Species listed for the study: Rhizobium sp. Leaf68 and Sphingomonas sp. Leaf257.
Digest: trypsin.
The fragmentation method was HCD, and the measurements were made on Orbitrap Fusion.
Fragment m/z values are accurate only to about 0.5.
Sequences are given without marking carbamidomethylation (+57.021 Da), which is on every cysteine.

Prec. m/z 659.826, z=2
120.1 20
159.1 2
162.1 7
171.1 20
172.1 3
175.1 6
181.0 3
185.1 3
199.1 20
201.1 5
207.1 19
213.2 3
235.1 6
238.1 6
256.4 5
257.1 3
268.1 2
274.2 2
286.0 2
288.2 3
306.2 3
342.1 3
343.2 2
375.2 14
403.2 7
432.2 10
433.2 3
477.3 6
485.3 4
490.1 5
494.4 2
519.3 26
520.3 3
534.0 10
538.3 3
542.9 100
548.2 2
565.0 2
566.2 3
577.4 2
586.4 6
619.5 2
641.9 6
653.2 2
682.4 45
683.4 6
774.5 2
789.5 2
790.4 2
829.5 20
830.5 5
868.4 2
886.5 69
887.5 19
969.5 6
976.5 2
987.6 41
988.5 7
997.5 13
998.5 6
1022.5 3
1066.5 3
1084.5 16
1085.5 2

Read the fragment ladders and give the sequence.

The precursor's neutral mass is 1317.637 Da, given m/z 659.826 and charge 2+.

Reading from the C-terminal end, the y series starts at water plus a proton (19.018):
y1 175.1: +156.1 = R
y2 274.2: +99.1 = V
y4 432.2: +158.0 = a gap that fits A + S, or G + T (order open)
y5 519.3: +87.1 = S
y6 682.4: +163.1 = Y
y7 829.5: +147.1 = F
y8 886.5: +57.0 = G
y9 987.6: +101.1 = T
y10 1084.5: +96.9 = P
Step from the last y ion to MH+: 234.1 = a gap that fits A + Y, or F + S, or H + P, or M(+15.99) + S (order open)

b ions: N-terminus first, starting mass one proton (1.007):
b2 235.1: +234.1 = a gap that fits A + Y, or F + S, or H + P, or M(+15.99) + S (order open)
b 887.5: +652.4 = an unassigned stretch

What the steps support is (234.1 Da)PTGFYS(158.0 Da)VR; they leave the rest open.

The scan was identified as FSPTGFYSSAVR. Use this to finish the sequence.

FS accounts for the 234.1 gap (calc. 234.100).
SA accounts for the 158.0 gap (calc. 158.069).
Total: 1317.635 Da calculated, 1317.637 Da from the precursor.

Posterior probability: 0.99
Ion assignments: 175.1 is y1, 207.1 is a2, 235.1 is b2, 274.2 is y2, 432.2 is y4, 494.4 is y9^2, 519.3 is y5, 520.3 is y5+i, 534.0 is y10-H2O^2, 542.9 is y10^2, 586.4 is y11^2, 682.4 is y6, 683.4 is y6+i, 829.5 is y7, 830.5 is y7+i, 886.5 is y8, 887.5 is b8, 969.5 is y9-H2O, 987.6 is y9, 988.5 is y9+i, 1066.5 is y10-H2O, 1084.5 is y10, 1085.5 is y10+i